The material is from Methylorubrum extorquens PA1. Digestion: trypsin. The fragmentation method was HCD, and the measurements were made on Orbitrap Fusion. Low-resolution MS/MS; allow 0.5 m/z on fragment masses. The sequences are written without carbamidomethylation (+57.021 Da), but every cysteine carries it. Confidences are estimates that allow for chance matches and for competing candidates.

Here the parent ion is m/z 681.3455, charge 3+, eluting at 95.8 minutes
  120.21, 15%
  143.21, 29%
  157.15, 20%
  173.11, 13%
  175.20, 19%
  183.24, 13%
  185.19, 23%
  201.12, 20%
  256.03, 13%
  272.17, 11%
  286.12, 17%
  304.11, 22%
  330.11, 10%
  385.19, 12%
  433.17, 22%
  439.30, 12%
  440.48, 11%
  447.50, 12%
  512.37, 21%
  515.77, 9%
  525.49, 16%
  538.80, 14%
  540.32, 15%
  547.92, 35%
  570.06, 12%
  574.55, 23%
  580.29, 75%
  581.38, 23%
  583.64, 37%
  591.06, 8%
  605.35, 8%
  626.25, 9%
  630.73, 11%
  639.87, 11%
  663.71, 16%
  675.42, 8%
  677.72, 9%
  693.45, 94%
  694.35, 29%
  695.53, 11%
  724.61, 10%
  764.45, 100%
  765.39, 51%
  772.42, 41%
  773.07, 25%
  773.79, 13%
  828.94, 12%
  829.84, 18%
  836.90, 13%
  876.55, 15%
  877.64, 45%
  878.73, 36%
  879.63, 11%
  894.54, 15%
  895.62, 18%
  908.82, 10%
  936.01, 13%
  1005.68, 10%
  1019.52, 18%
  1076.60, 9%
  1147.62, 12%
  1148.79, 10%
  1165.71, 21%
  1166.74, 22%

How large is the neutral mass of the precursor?
A neutral mass of 2041.015 Da follows from (m/z − 1.00728) × 3.

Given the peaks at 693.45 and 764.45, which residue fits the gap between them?
Difference 71.00, in line with alanine (A) (residue mass 71.04).

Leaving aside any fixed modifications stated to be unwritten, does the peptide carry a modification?
Modifications to report: none.

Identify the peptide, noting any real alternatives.
EAGLTHDGLEAALALFEER (firm, 99%)

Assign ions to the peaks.
175.20 [y1], 304.11 [y2], 433.17 [y3], 580.29 [y4], 693.45 [y5], 764.45 [y6], 877.64 [y7], 1019.52 [y9], 836.90 [y15++], 201.12 [b2], 894.54 [b9], 512.37 [b10++], 547.92 [b11++], 1165.71 [b12], 583.64 [b12++], 639.87 [b13++], 157.15 [y1-H2O], 286.12 [y2-H2O], 591.06 [b6-H2O], 538.80 [b11-H2O++], 1147.62 [b12-H2O], 173.11 [a2], 574.55 [b12-H2O++ or y10++], 120.21 [imm F], 581.38 [y4 isotope], 694.35 [y5 isotope], 765.39 [y6 isotope]

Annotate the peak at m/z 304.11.
m/z 304.11: y2, the last 2 residues (ER), charge 1+.